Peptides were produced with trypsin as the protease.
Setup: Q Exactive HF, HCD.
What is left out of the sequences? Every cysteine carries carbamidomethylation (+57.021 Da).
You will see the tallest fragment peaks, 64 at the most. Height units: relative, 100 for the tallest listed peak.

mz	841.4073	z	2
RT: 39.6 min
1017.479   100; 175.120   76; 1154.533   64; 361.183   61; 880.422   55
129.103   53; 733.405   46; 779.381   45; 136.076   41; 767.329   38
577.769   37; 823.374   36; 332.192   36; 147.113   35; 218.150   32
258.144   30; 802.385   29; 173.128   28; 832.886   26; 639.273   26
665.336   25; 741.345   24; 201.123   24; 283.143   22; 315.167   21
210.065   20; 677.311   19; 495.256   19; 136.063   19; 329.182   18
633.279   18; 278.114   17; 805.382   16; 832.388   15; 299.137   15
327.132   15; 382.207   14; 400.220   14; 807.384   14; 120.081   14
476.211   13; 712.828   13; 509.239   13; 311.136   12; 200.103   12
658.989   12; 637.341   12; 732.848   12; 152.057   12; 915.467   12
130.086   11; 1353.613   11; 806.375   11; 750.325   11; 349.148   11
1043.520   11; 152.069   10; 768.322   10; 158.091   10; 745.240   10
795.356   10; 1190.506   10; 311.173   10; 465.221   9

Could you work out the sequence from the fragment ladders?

With a charge of 2+, the precursor at m/z 841.4073 amounts to 1680.800 Da as a neutral molecule.

y ions read from the C-terminal end; the starting point is water plus a proton (19.018):
y1 175.120: +156.102 = R
y(n) 361.183: +186.063 = a gap, perhaps W, or A + D, or E + G
y(n) 476.211: +115.028 = D
y(n) 639.273: +163.062 = Y
y(n) 767.329: +128.056 = Q
y(n) 880.422: +113.093 = L/I
y(n) 1017.479: +137.057 = H
y(n) 1154.533: +137.054 = H
y(n) 1353.613: +199.080 = a gap, perhaps A + Q
Between the last y ion and the whole peptide (MH+): 328.19 = an open gap

We read the b series from the N-terminus, starting from a proton (1.007):
b2 201.123: +200.116 = a gap, perhaps L/I + S, or T + V
b3 258.144: +57.021 = G
b4 329.182: +71.038 = A
b5 400.220: +71.038 = A
b7 665.336: +265.116 = a gap, perhaps H + Q
b8 802.385: +137.049 = H
b9 915.467: +113.082 = L/I
b10 1043.520: +128.053 = Q

b 400.220 plus y 1154.533 differs from the neutral mass plus two protons by 128.06 = Q

From these steps alone: [200.116]GAAQHHLQYD[186.063]R. L = Leu or Ile.

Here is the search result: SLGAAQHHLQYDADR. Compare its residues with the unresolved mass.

200.116 = SL (calculated 200.116)
186.063 = AD (calculated 186.064)
Calculated mass 1680.797 Da; observed 1680.800 Da.

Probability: 99%
Annotation: 136.076 imm. Y, 158.091 y1-NH3, 173.128 a2, 175.120 y1, 200.103 int AQ, 201.123 b2, 258.144 b3, 311.173 b4-H2O, 329.182 b4, 361.183 y3, 382.207 b5-H2O, 400.220 b5, 476.211 y4, 509.239 y8^2, 577.769 y9^2, 633.279 y10-NH3^2, 637.341 a7, 639.273 y5, 665.336 b7, 677.311 y11^2, 712.828 y12^2, 741.345 y13^2, 767.329 y6, 802.385 b8, 832.388 parent-H2O^2, 832.886 parent-NH3^2, 880.422 y7, 915.467 b9, 1017.479 y8, 1043.520 b10, 1154.533 y9, 1353.613 y11